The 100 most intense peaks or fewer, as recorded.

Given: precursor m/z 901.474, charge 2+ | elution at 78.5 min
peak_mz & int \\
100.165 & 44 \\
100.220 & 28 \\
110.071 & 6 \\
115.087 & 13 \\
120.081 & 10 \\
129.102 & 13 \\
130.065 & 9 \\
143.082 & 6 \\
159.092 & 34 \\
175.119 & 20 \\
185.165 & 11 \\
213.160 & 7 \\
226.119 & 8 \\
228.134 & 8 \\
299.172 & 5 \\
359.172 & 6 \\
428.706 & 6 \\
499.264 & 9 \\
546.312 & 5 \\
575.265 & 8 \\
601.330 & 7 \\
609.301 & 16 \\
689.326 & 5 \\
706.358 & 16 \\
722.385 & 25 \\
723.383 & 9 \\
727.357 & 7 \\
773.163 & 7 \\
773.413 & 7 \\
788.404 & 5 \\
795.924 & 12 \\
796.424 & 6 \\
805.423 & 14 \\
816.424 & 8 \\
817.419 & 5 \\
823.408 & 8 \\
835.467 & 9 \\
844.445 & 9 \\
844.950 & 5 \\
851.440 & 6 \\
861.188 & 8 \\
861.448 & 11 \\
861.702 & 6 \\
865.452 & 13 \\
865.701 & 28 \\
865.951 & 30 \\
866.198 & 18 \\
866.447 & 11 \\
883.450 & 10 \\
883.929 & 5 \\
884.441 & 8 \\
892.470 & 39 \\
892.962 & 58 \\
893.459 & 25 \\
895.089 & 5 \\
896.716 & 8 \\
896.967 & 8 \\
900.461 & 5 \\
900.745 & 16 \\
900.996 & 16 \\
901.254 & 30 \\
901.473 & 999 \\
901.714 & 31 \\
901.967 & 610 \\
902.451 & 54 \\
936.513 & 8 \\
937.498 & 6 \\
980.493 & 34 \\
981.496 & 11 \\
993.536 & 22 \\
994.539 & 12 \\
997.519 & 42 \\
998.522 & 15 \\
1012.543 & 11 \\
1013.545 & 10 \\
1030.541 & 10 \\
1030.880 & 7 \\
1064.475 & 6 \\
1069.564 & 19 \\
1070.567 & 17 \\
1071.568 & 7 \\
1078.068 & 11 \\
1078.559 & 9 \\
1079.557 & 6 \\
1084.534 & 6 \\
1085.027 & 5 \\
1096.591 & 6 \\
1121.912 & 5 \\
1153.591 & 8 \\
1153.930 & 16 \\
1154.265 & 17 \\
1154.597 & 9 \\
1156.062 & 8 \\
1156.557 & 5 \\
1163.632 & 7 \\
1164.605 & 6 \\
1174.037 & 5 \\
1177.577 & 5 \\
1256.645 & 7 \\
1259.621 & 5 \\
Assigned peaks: 120.081: immonium F | 175.119: y1 | 359.172: b3 | 499.264: y8++ | 546.312: y4 | 575.265: b5-H2O | 689.326: b6-NH3 | 706.358: b6 | 722.385: y12++ | 788.404: b7-NH3 | 795.924: y13++ | 796.424: y13++ isotope | 805.423: b7 | 844.445: y14++ | 844.950: y14++ isotope | 883.450: y7-NH3 | 892.470: precursor-H2O++ | 892.962: precursor-NH3++ | 893.459: precursor-NH3++ isotope | 901.473: precursor++ | 901.967: precursor++ isotope | 980.493: y8-NH3 | 981.496: y8-NH3 isotope | 997.519: y8 | 998.522: y8 isotope | 1096.591: y9 | 1256.645: b11
Peptide candidates:
- NPFSFLVPPQESQRR - 0.99
Mods: none
Molecular formula: C81H124N24O23
Cleavages seen: 7 of 14
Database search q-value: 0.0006
Neutral mass: 1800.933 Da
Order not shown by the fragments: S4-L6, P8-E11, S12-R14

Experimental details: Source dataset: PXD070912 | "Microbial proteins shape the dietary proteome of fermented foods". The sample: material: tempeh; extract: SDS lysate, S-Trap tryptic peptides. Peptides were generated by digestion with trypsin. The measurements used Orbitrap Exploris 480 as the mass spectrometer and HCD for fragmentation.